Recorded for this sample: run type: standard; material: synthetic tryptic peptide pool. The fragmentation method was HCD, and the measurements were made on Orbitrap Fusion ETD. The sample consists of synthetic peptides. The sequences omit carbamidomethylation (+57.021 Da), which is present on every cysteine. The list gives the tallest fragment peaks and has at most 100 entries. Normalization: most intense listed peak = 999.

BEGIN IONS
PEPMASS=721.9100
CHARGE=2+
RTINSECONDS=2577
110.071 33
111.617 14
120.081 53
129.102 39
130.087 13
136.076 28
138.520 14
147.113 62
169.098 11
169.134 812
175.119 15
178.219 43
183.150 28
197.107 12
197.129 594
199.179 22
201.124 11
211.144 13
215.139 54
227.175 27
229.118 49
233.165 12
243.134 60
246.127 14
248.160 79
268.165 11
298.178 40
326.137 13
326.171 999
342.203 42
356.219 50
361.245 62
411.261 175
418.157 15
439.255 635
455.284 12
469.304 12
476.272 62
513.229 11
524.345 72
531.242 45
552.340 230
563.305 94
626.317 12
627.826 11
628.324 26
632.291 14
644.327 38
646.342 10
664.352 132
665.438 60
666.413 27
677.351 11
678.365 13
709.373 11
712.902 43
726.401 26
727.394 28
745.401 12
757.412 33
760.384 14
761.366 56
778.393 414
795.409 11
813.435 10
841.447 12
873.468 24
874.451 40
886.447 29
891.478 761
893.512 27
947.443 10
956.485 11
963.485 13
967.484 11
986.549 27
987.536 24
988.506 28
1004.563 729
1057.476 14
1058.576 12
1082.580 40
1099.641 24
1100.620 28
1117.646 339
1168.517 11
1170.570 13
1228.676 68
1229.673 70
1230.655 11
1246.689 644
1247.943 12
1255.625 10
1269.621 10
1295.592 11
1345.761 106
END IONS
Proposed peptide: PVEIILNTSDLTK
Certainty: confident, 99%
PTMs: none
Chemical formula: C64H111N15O22
Mass error: +1.8 ppm
Explained intensity: 89%
Bond coverage: 12 of 12
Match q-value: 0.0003
Measured neutral mass: 1441.805 Da
Ion assignments: 129.102 (y1-H2O+), 130.087 (y1-NH3+), 147.113 (y1+), 169.134 (a2+), 197.129 (b2+), 199.179 (II-CO internal), 201.124 (VE-CO internal), 215.139 (LT internal), 227.175 (II internal), 229.118 (VE internal), 243.134 (EI internal), 248.160 (y2+), 298.178 (a3+), 326.171 (b3+), 342.203 (VEI internal), 356.219 (EII internal), 361.245 (y3+), 411.261 (a4+), 418.157 (NTSD internal), 439.255 (b4+), 455.284 (VEII internal), 469.304 (EIIL internal), 476.272 (y4+), 524.345 (a5+), 552.340 (b5+), 563.305 (y5+), 646.342 (y6-H2O+), 664.352 (y6+), 712.902 (p-H2O++), 760.384 (y7-H2O+), 761.366 (y7-NH3+), 778.393 (y7+), 873.468 (y8-H2O+), 874.451 (y8-NH3+), 891.478 (y8+), 986.549 (y9-H2O+), 987.536 (y9-NH3+), 1004.563 (y9+), 1082.580 (b10+), 1099.641 (y10-H2O+), 1100.620 (y10-NH3+), 1117.646 (y10+), 1228.676 (y11-H2O+), 1229.673 (y11-NH3+), 1246.689 (y11+), 1345.761 (y12+)